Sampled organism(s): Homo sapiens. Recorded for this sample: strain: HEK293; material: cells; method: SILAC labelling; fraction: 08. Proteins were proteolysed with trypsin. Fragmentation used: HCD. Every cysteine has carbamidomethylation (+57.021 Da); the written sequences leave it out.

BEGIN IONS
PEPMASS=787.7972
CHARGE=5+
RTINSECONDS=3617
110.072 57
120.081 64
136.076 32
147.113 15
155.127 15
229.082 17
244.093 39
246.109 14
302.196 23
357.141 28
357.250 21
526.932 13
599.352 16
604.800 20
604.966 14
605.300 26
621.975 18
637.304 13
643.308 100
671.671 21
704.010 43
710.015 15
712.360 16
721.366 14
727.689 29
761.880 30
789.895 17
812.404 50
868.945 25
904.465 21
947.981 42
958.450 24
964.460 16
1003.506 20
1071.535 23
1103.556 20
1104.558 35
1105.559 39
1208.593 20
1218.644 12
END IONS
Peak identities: 147.113: y1 | 357.250: y3 | 599.352: y5 | 958.450: y8 | 1071.535: y9 | 1208.593: y10 | 604.800: y10^2+ | 761.880: y14^2+ | 812.404: y15^2+ | 868.945: y16^2+ | 904.465: y17^2+ | 947.981: y18^2+ | 1105.559: y21^2+ | 1003.506: b9 | 721.366: b13^2+ | 789.895: b14^2+ | 526.932: b14^3+ | 604.966: b16^3+ | 964.460: b17^2+ | 643.308: b17^3+ | 710.015: b19^3+ | 605.300: b11-H2O^2+ | 712.360: b13-H2O^2+ | 244.093: int(DQ) | 110.072: imm(H) | 120.081: imm(F)
Likeliest peptide: RANVM(+15.99)SSQLHSLTHFSDISALTGGTVHLDEDQNPIK (prob. 90%)
PTMs: oxidation on M5; Elemental formula: C167H268N50O58S; Monoisotopic mass: 3933.9279 Da; Bond coverage: 17 of 35; Protein: Neuroguidin (NGDN, Q8NEJ9); Organism: Homo sapiens; Measured neutral mass: 3933.950 Da